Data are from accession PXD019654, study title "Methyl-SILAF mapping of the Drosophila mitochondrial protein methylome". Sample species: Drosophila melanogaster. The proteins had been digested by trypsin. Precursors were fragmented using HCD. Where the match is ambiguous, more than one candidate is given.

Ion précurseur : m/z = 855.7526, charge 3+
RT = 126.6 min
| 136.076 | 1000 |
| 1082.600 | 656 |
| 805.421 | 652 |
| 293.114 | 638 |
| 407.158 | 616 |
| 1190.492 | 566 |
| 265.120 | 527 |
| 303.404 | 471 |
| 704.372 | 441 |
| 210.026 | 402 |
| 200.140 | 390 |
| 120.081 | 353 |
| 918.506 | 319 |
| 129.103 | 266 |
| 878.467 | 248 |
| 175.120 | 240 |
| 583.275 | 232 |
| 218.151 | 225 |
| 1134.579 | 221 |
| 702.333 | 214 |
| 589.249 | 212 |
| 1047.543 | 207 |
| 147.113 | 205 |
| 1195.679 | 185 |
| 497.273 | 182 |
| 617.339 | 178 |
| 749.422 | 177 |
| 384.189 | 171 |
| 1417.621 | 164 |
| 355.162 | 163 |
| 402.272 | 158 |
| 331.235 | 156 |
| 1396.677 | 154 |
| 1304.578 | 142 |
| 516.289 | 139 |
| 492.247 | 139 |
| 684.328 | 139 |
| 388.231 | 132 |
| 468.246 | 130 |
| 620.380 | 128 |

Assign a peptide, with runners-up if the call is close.
TSAEEALPEGAIDFSELTSTQNVR
Conf.: 99%

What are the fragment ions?
y1 +R 175.120 | y3 +NV 388.231 | y4 +Q 516.289 | y5 +T 617.339 | y6 +S 704.372 | y7 +T 805.421 | y8 +L 918.506 | y9 +E 1047.543 | y10 +S 1134.579 | y12 +DF 1396.677 | b6 589.249 | b7 +L 702.333 | b7-H2O 684.328 | PEGA internal 355.162 | PEGAI internal 468.246 | PEGAID internal 583.275 | immonium F 120.081